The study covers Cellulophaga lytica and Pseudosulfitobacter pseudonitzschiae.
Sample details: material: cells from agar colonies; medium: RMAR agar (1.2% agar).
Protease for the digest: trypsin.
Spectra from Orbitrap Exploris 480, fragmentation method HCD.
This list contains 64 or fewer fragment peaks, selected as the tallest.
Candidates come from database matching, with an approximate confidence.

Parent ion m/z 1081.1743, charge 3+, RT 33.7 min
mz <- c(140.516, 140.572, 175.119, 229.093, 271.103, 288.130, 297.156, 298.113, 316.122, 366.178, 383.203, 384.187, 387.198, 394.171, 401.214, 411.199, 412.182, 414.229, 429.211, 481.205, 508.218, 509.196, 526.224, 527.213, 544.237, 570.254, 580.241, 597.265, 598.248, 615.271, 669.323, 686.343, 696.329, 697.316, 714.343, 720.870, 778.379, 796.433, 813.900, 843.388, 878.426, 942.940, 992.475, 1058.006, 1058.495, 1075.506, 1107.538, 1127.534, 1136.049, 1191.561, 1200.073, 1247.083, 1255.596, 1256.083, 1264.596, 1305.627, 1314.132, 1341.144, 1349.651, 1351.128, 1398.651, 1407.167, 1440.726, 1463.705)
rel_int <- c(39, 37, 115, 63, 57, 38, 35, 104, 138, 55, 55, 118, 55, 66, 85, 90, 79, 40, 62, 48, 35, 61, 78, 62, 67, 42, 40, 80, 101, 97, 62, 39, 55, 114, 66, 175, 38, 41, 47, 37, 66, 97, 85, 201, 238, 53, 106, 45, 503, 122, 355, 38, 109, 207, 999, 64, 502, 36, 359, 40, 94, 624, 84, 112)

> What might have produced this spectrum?
GGNSLDAVEQGVMVEEADANNNTVGLGGRPDR, 0.99

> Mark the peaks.
175.119 (y1) | 387.198 (y3) | 414.229 (y8++) | 1440.726 (y14) | 720.870 (y14++) | 778.379 (y15++) | 813.900 (y16++) | 878.426 (y17++) | 942.940 (y18++) | 992.475 (y19++) | 1058.006 (y20++) | 1107.538 (y21++) | 1136.049 (y22++) | 1200.073 (y23++) | 1264.596 (y24++) | 1314.132 (y25++) | 1349.651 (y26++) | 1407.167 (y27++) | 1463.705 (y28++) | 229.093 (b3) | 316.122 (b4) | 429.211 (b5) | 544.237 (b6) | 615.271 (b7) | 714.343 (b8) | 843.388 (b9) | 1127.534 (b12) | 1191.561 (y23-NH3++) | 1255.596 (y24-H2O++) | 1256.083 (y24-NH3++) | 1305.627 (y25-NH3++) | 1341.144 (y26-NH3++) | 1398.651 (y27-NH3++) | 298.113 (b4-H2O) | 411.199 (b5-H2O) | 412.182 (b5-NH3) | 526.224 (b6-H2O) | 527.213 (b6-NH3) | 597.265 (b7-H2O) | 598.248 (b7-NH3) | 696.329 (b8-H2O) | 697.316 (b8-NH3) | 288.130 (a4) | 401.214 (a5) | 686.343 (a8) | 1075.506 (precursor-NH3+++)